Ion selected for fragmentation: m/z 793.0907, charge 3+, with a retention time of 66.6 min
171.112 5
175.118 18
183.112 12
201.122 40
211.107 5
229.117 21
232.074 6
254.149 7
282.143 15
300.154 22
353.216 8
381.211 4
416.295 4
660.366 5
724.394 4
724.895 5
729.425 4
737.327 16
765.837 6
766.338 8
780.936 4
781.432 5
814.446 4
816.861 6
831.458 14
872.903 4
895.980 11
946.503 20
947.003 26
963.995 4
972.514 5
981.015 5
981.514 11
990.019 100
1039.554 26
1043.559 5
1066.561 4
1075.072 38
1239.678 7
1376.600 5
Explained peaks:
ion	m/z
y1	175.118
y3	416.295
y11 2+	660.366
y12 2+	724.394
y13 2+	780.936
y14 2+	831.458
y15 2+	895.980
y16 2+	946.503
y17 2+	990.019
y18 2+	1039.554
y19 2+	1075.072
b2	229.117
b3	300.154
y17-H2O 2+	981.015
y17-NH3 2+	981.514
y19-NH3 2+	1066.561
b2-H2O	211.107
b3-H2O	282.143
b4-H2O	381.211
a2	201.122
int(VA)	171.112
y12 2+ isotope	724.895
y13 2+ isotope	781.432
y16 2+ isotope	947.003
Peptide: EVAVSTETLQTSRSEITEIKR (firm)
Modified residues: none; Error: +0.3 ppm; Bonds covered: 11 of 20; Protein: Keratin, type I cytoskeletal 13-like (LOC115575999, A0A671WEC4); Protein's organism: Sparus aurata; Precursor neutral mass: 2376.250 Da

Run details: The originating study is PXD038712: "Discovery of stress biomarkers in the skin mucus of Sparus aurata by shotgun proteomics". Source organism: Sparus aurata. Conditions of this sample: material: skin mucus; treatment: hypoxia. Peptides were produced with trypsin as the protease. The mass spectrometer was Q Exactive.